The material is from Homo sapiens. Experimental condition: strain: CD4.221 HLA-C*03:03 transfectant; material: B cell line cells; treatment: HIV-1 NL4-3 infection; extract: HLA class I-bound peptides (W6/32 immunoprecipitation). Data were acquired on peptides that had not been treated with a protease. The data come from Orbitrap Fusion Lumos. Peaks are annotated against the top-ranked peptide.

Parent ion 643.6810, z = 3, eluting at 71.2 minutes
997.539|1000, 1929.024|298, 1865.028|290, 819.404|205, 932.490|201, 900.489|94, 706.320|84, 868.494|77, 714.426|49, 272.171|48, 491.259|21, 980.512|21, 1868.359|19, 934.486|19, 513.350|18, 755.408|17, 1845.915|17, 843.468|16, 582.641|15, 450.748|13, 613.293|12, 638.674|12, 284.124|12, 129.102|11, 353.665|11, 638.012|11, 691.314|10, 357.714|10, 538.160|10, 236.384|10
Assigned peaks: {"272.171": "y2 +PR", "513.350": "y4 +KI", "714.426": "y6 +SN", "357.714": "y6^2", "843.468": "y7 +E", "900.489": "y8 +G", "450.748": "y8^2", "997.539": "y9 +P", "706.320": "b6", "353.665": "b6^2", "819.404": "b7 +L", "932.490": "b8 +L", "980.512": "y9-17", "755.408": "b7-64", "868.494": "b8-64", "1929.024": "prec", "284.124": "internal PGE", "613.293": "internal PGESNK"}
Match: KGPM(ox)FELLPGESNKIPR
ID confidence: secure
Mods: oxidation on M4
Chemical formula: C86H141N23O25S
Mass error: +1.1 ppm
Explained intensity: 83%
Protein match: Serglycin (SRGN, P10124)
Protein's organism: Homo sapiens